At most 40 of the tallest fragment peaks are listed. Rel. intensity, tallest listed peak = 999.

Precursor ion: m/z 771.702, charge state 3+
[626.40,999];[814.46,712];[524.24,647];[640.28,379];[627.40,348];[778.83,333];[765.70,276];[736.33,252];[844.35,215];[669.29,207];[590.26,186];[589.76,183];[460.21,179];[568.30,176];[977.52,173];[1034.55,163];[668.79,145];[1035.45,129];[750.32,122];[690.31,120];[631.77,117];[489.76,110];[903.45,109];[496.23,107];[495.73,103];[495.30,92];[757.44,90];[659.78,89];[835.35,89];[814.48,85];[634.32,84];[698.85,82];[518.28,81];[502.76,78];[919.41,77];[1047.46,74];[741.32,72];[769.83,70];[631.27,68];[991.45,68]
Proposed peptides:
1. M[Oxidation]GTNRGASQAGMTGYGMPRQIL (90%)
Formula: C94H157N31O31S3 | Bonds covered: 9 of 21 | Organism: Mus musculus | Precursor neutral mass: 2312.084 Da | Residues whose order the peaks leave open: M1-Q9, P18-L22
What each peak is:
  460.21 b9²⁺
  495.73 b10²⁺
  496.23 b10²⁺+i
  524.24 b11²⁺
  568.30 y10²⁺
  589.76 b12²⁺
  590.26 b12²⁺+i
  626.40 y5
  631.27 b13-H2O²⁺
  631.77 b13-NH3²⁺
  640.28 b13²⁺
  659.78 b14-H2O²⁺
  668.79 b14²⁺
  669.29 b14²⁺+i
  741.32 b15-H2O²⁺
  750.32 b15²⁺
  757.44 y6
  765.70 precursor-H2O³⁺
  769.83 b16-H2O²⁺
  778.83 b16²⁺
  814.46 y7
  835.35 b17-H2O²⁺
  844.35 b17²⁺
  919.41 b9
  977.52 y8
  1034.55 y9
  1047.46 b11

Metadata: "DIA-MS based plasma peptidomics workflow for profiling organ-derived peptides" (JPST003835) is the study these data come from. Biological source: Mus musculus. The sample: material: kidney; extract: endogenous peptide extract. There was no protease digestion in this experiment. MS instrument: timsTOF HT.